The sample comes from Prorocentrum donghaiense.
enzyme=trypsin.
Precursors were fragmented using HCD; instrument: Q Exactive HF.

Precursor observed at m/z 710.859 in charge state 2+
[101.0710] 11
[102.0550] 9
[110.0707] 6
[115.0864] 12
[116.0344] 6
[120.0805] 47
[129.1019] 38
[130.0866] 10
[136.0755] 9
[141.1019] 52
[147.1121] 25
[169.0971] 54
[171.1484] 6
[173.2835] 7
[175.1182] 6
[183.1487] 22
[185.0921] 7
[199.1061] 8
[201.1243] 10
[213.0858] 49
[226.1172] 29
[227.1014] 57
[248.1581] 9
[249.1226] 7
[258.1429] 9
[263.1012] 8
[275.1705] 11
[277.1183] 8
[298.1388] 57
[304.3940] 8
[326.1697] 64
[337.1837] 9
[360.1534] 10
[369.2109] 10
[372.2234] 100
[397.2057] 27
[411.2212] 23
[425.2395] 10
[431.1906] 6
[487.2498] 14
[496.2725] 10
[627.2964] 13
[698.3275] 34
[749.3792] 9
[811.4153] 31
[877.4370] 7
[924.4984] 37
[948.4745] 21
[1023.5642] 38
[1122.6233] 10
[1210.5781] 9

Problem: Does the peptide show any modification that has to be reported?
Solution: None.

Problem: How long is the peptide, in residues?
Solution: 12 amino acid residues.

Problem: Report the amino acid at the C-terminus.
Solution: Lysine (K).

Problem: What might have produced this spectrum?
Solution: LPDFAQYVDPQK
Estimated confidence: secure

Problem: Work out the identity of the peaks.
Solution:
* 101.0710 = imm Q
* 120.0805 = imm F
* 129.1019 = y1-H2O
* 130.0866 = y1-NH3
* 136.0755 = imm Y
* 147.1121 = y1
* 183.1487 = a2
* 258.1429 = y2-NH3
* 275.1705 = y2
* 326.1697 = b3
* 360.1534 = internal PDF
* 372.2234 = y3
* 431.1906 = internal PDFA
* 487.2498 = y4
* 749.3792 = y6
* 877.4370 = y7
* 948.4745 = y8
* 1210.5781 = y10

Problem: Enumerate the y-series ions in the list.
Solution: y1, y2, y3, y4, y6, y7, y8 and y10.

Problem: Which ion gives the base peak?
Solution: The ion observed at m/z 372.2234 is y3. It represents the last 3 residues (PQK), charge 1+.

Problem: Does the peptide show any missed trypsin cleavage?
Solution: None.

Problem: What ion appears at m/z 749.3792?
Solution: It is y6 at m/z 749.3792: the last 6 residues (YVDPQK), charge 1+.